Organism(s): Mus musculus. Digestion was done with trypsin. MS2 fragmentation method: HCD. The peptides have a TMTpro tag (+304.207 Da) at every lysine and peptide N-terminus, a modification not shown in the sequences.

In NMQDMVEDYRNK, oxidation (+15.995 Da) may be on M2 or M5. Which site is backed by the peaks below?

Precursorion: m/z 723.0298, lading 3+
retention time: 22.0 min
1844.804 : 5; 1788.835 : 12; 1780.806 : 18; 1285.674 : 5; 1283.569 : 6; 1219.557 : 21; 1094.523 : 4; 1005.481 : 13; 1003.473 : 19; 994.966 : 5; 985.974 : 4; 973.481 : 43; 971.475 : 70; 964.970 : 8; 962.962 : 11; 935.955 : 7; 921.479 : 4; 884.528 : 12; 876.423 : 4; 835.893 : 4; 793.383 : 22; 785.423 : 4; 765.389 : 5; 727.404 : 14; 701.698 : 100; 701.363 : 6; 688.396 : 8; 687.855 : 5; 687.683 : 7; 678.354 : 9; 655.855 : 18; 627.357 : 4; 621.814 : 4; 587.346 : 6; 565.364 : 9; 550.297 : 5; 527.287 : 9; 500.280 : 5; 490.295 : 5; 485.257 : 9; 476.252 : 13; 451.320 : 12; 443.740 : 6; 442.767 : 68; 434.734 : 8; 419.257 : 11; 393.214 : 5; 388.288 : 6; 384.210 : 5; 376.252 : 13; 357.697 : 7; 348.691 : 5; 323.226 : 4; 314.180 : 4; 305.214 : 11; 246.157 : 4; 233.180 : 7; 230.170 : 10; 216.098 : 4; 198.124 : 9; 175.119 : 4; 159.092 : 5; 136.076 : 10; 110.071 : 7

b2+ at 550.297, b3+ at 678.354 and b4+ at 793.383 can be matched with the modification on M5, but not with it on M2. Assigned site M5: NMQDM[+15.9949]VEDYRNK.

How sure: secure, 99%
Peaks accounted for: 701.698: precursor-CH4SO+++, 442.767: y4++, 793.383: b4+, 1219.557: b8-CH4SO+, 655.855: y8-CH4SO++, 884.528: y4+, 451.320: y1+, 419.257: b1+, 305.214: cleaved tag, 136.076: Y immonium, 565.364: y2+, 678.354: b3+, 550.297: b2+, 500.280: y5++, 687.855: y8++, 765.389: a4+, 876.423: b5-CH4SO+